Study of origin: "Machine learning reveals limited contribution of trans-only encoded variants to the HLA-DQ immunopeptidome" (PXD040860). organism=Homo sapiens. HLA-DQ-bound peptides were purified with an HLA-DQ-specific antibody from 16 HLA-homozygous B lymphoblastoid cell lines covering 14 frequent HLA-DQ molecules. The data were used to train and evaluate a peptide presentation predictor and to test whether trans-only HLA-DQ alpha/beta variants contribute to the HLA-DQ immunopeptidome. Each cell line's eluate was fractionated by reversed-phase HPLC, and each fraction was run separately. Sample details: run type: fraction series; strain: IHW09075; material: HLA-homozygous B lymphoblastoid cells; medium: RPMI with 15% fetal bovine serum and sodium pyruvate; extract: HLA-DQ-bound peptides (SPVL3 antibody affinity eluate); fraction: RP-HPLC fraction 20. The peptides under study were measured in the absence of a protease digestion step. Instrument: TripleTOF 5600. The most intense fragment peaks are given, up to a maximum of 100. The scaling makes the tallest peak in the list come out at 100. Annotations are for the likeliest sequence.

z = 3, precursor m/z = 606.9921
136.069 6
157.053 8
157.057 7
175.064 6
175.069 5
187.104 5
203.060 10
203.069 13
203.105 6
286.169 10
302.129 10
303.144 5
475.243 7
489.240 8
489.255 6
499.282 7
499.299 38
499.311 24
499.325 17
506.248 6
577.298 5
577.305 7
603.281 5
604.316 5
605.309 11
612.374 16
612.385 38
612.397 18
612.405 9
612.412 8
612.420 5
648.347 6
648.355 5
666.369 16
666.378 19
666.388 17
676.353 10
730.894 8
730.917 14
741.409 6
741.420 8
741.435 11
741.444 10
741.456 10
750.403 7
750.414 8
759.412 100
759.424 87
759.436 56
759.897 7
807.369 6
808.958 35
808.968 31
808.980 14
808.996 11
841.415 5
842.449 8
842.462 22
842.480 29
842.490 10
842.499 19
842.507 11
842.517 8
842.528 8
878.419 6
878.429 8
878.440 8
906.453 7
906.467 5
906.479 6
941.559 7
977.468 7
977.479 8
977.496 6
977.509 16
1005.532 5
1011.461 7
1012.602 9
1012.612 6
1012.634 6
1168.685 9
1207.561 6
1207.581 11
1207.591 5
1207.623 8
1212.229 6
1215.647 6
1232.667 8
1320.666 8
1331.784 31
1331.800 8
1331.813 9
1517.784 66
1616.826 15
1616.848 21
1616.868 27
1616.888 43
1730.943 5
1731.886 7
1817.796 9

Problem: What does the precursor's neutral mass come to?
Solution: In daltons, 1817.954, from (m/z − 1.00728) × 3.

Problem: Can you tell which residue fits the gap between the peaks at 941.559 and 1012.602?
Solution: Taking the difference yields 71.043, in agreement with alanine (A), residue mass 71.037.

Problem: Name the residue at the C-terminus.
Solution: The residue is alanine (A).

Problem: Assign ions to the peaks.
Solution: 286.169 [y_3] | 499.299 [y_5] | 612.385 [y_6] | 741.420 [y_7] | 842.480 [y_8] | 941.559 [y_9] | 1012.602 [y_10] | 1168.685 [y_11] | 1331.784 [y_12] | 666.378 [y_12^2+] | 730.894 [y_13^2+] | 1517.784 [y_14] | 759.412 [y_14^2+] | 1616.868 [y_15] | 808.958 [y_15^2+] | 1731.886 [y_16] | 203.069 [b_2] | 302.129 [b_3] | 807.369 [b_7] | 878.419 [b_8] | 977.468 [b_9] | 489.240 [b_9^2+] | 1207.561 [b_11] | 1320.666 [b_12] | 750.403 [y_14-18^2+] | 175.069 [a_2]

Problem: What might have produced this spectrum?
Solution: SDVGEYRAVTELGRPVA - 99%

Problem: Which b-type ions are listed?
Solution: b2, b3, b7, b8, b9, b11 and b12.